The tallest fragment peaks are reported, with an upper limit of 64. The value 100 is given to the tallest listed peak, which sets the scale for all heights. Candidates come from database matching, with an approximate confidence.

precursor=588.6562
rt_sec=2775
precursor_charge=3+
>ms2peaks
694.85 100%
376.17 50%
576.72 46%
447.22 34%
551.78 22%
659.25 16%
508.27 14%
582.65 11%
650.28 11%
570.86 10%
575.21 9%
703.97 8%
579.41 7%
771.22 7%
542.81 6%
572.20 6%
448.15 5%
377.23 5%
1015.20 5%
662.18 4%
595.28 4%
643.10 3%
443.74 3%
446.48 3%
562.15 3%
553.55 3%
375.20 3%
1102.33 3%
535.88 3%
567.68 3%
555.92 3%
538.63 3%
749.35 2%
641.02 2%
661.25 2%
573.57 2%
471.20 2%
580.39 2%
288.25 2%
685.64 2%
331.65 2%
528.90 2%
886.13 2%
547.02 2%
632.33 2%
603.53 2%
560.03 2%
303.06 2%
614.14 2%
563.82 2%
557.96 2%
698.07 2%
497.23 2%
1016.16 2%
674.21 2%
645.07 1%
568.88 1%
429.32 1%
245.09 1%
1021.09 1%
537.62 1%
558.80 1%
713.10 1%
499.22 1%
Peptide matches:
  [TMT6plex]-GALTAQDESSQAK[TMT6plex] | 99%
Modified residues: a TMT 6/10/11-plex tag on the N-terminus and a TMT 6/10/11-plex tag on K13 | Chemical formula: C68[13C]8H128N18[15N]2O27 | Error: +0.0 ppm | Intensity explained: 71% | Bond coverage: 11 of 12 | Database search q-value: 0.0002 | Organism: Mus musculus | Residues whose order the peaks leave open: G1-A2
Fragment ions: b12++ at 694.85, y1 at 376.17, y2 at 447.22, b9++ at 551.78, b11++ at 659.25, b8++ at 508.27, precursor-H2O+++ at 582.65, b11-H2O++ at 650.28, y3 at 575.21, y11++ at 703.97, b6 at 771.22, b4 at 572.20, y2 13C at 448.15, b8 at 1015.20, y4 at 662.18, b10++ at 595.28, b5 at 643.10, b7++ at 443.74, y5++ at 375.20, b9 at 1102.33, y5 at 749.35, b3 at 471.20, y3++ at 288.25, b12-H2O++ at 685.64, y4++ at 331.65, b8 13C at 1016.16

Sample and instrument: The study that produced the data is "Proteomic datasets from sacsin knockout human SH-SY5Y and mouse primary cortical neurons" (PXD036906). The specimen is from Mus musculus. Digest: trypsin. Fragmentation type: CID. Fragment m/z values are accurate only to about 0.5.